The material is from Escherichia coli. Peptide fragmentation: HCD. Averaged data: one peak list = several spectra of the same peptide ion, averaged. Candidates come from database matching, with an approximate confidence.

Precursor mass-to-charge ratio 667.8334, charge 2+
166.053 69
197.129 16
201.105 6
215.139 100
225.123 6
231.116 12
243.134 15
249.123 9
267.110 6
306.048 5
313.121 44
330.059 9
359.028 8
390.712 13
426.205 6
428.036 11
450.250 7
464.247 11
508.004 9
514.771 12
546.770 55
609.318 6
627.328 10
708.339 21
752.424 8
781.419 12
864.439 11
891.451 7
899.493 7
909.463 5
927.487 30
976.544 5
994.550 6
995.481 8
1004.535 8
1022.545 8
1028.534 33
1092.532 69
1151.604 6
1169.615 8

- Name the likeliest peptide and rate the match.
  EIPMRPGQLFM[Oxidation]
Chance of being right: 99%

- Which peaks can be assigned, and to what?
  166.053 [y1] | 215.139 [a2] | 225.123 [b2-H2O] | 243.134 [b2] | 249.123 [y2-CH4SO] | 313.121 [y2] | 426.205 [y3] | 514.771 [y9-CH4SO++] | 546.770 [y9++] | 609.318 [b5-H2O] | 627.328 [b5] | 708.339 [y6] | 864.439 [y7] | 891.451 [b8-H2O] | 909.463 [b8] | 994.550 [a9] | 995.481 [y8] | 1004.535 [b9-H2O] | 1022.545 [b9] | 1028.534 [y9-CH4SO] | 1092.532 [y9] | 1151.604 [b10-H2O] | 1169.615 [b10]

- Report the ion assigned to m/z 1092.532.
  The peak at m/z 1092.532 is y9: the last 9 residues (PMRPGQLFM), charge 1+.

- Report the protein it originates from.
  Glutamate decarboxylase alpha (gadA, P69908), residues 179 to 189; number of other genes with the same peptide: 1.

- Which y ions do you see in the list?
  y1, y2, y3, y6, y7, y8 and y9.